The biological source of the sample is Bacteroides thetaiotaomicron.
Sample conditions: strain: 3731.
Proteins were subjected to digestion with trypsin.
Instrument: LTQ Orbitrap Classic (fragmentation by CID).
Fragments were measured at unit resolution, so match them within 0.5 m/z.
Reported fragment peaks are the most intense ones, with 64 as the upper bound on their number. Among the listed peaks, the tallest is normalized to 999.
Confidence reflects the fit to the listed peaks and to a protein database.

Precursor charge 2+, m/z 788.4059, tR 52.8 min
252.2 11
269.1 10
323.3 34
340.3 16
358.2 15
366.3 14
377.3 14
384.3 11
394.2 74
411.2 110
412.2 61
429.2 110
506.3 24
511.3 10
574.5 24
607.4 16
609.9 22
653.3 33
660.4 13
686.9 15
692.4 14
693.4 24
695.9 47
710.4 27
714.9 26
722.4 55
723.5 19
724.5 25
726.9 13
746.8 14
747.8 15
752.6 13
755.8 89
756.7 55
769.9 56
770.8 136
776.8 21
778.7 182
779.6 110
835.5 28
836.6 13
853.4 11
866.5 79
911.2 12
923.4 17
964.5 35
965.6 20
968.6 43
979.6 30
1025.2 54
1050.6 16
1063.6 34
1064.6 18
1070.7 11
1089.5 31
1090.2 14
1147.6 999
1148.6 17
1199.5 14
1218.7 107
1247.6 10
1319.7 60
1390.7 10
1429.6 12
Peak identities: y4 506.3; y5 +F 653.3; y7 +NV 866.5; y8 +I 979.6; y10 +PA 1147.6; y10++ 574.5; y11 +A 1218.7; y11++ 609.9; y12 +T 1319.7; y13++ +A 695.9; b5 429.2; b8 +PAI 710.4; b5-H2O 411.2; b8-NH3 693.4; y10 isotope 1148.6
Peptide candidates:
1) ANATAPAINVFETEK (confident, 99%)
Chemical formula: C69H110N18O24
Theoretical neutral mass: 1574.7940 Da
Error: +2.0 ppm
Explained intensity: 52%
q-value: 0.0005
Precursor neutral mass: 1574.797 Da
Order not fixed by the main ion series: A1-N2, P6-A7, N9-V10, E12-K15